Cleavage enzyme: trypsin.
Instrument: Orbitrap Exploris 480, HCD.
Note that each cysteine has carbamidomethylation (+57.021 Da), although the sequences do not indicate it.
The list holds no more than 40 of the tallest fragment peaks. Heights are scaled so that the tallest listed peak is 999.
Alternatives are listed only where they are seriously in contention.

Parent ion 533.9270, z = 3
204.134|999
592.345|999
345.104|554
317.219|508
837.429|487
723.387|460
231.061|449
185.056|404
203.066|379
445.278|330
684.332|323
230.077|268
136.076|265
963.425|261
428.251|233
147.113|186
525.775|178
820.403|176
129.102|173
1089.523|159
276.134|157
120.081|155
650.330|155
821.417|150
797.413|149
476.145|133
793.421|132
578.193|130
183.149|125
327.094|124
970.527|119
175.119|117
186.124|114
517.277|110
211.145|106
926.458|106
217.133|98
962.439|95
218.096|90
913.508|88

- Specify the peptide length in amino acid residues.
  14 residues.

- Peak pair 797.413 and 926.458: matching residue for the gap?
  The observed gap, 129.045, agrees with the residue mass of glutamate (E), 129.043.

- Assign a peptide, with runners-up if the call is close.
  NDAPLYEIN(+0.98)GDHLK 90%

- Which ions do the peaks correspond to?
  129.102,y1-H2O
136.076,immonium Y
147.113,y1
230.077,b2
650.330,y11^2
684.332,y6
797.413,y7
926.458,y8
1089.523,y9

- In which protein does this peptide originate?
  Glypican-4 (Gpc4, P51655), residues 45 to 58.

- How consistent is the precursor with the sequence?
  The deviation from the calculated m/z of 533.9265 is +0.9 ppm.

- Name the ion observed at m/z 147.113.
  The ion y1 gives the peak at m/z 147.113; it corresponds to the last residue (K), charge 1+.